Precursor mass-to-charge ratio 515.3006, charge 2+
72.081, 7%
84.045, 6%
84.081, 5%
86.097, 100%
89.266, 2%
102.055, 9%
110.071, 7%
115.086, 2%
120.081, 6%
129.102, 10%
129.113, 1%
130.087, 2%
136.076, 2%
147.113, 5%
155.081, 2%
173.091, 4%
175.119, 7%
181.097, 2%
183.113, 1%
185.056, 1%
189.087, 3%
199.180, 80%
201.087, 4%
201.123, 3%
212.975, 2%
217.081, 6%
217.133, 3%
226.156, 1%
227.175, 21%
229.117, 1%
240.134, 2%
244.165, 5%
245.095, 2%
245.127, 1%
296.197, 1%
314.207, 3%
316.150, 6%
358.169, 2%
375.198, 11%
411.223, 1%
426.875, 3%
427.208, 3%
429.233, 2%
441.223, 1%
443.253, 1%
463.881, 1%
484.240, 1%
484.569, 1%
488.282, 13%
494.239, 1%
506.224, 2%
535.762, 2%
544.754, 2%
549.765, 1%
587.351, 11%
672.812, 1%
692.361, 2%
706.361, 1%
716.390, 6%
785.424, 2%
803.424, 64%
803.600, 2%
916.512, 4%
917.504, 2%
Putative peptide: LISDLLAER [high, 99%]
Elemental formula: C45H80N12O15
Error: +0.0 ppm
Explained intensity: 74%
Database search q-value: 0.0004
Order not fixed by the main ion series: A7-E8
Annotation:
y1 175.119
y3 375.198
y4 488.282
y6 716.390
y7 803.424
y8 916.512
b2 227.175
b3 314.207
b4 429.233
y3-NH3 358.169
b3-H2O 296.197
b4-H2O 411.223
a2 199.180
internal AE-CO 173.091
internal IS-H2O 183.113
internal AE 201.087
internal IS 201.123
internal DL 229.117
internal ISD 316.150
E-H2O immonium 84.045
L/I immonium 86.097
E immonium 102.055
R immonium 129.113

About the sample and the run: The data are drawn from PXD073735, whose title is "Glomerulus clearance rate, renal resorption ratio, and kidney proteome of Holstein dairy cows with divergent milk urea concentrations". The sample was prepared from Bos taurus. Sample conditions: strain: German Holstein; material: kidney cortex and medulla; medium: total mixed ration, 15% crude protein. The digestion used trypsin. Mass spectrometer used: Q Exactive HF.